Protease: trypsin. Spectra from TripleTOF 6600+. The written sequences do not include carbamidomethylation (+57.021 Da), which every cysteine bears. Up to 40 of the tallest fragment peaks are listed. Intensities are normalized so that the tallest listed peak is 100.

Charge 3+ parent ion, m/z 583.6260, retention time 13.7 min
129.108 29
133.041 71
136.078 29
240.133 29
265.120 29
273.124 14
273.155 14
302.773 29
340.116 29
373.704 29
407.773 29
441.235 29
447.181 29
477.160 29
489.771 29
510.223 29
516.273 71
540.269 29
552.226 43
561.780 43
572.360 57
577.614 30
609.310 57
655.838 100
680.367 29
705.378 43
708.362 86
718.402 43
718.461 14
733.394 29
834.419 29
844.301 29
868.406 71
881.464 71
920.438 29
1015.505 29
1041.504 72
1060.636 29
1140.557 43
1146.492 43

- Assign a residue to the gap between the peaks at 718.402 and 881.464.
  The observed gap, 163.062, agrees with the residue mass of tyrosine (Y), 163.063.

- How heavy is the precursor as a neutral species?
  1747.856 Da. Working: subtract the proton mass 1.00728 from the m/z, then multiply by 3.

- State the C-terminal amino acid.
  Lysine, i.e. K.

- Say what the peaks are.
  y_11^2 = 655.838 | b_7 = 708.362 | y_8 = 1041.504 | immonium C(cam) = 133.041 | y_13^3 = 516.273 | b_8 = 868.406 | y_7 = 881.464 | b_6 = 609.310 | y_9-H2O^2 = 561.780 | y_12^2 = 705.378 | y_6 = 718.402 | y_9 = 1140.557 | b_10 = 1146.492 | prec-H2O^3 = 577.614 | b_3 = 340.116 | immonium Y = 136.078 | y_7^2 = 441.235 | b_5 = 510.223 | a_7 = 680.367

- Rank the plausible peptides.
  DSHVAVVCYDITNKK
Est. probability: 99%
Competing matches: -